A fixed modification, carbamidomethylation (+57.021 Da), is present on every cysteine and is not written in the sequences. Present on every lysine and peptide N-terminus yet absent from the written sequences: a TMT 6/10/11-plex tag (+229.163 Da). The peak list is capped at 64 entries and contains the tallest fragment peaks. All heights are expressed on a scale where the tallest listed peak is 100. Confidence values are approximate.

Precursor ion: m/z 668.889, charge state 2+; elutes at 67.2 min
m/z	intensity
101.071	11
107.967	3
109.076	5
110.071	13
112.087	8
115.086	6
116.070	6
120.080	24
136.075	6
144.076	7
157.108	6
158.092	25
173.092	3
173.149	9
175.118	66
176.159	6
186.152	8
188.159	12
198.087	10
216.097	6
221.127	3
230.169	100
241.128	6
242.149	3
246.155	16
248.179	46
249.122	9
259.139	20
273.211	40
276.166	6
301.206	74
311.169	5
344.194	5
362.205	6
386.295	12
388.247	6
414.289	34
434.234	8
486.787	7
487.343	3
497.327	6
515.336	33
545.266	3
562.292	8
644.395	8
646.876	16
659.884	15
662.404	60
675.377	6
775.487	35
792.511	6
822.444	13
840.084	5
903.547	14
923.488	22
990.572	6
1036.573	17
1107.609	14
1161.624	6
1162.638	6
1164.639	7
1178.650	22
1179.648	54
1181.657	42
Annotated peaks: 230.169 (tag ion); 301.206 (b1); 175.118 (y1); 662.404 (b4); 273.211 (a1); 775.487 (b5); 414.289 (b2); 515.336 (b3); 158.092 (y1-NH3); 120.080 (imm(F)); 923.488 (y8); 259.139 (y2-NH3); 1036.573 (y9); 659.884 (p-H2O^2); 903.547 (b6); 822.444 (y7); 386.295 (a2); 101.071 (imm(Q)); 198.087 (internal QS-H2O); 249.122 (internal TF); 434.234 (y4); 562.292 (y5); 112.087 (imm(R-NH3)); 644.395 (b4-H2O); 216.097 (internal QS); 497.327 (b3-H2O); 276.166 (y2); 362.205 (internal ITF); 675.377 (y6); 990.572 (b7); 157.108 (y1-H2O); 344.194 (internal ITF-H2O); 487.343 (a3); 242.149 (internal LQ); 545.266 (y5-NH3); 221.127 (internal TF-CO); 173.092 (internal AT)
Match: AITFLQSATR, firm
Formula: C57[13C]4H102N15[15N]O17 | Theoretical neutral mass: 1335.7713 Da | Source protein: Replication factor C subunit 4 (Rfc4, Q99J62) | Protein's organism: Mus musculus | Precursor neutral mass: 1335.763 Da | Residues the ladder does not order: none

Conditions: The biological source of the sample is Mus musculus. Recorded for this sample: material: CD4+ T cell blasts; extract: streptavidin affinity purification; mixed: p110δ-AviTag vs control pull-down, unstimulated vs TCR-stimulated. Digested with trypsin. Tandem mass spectra were obtained on Q Exactive Plus by means of HCD fragmentation.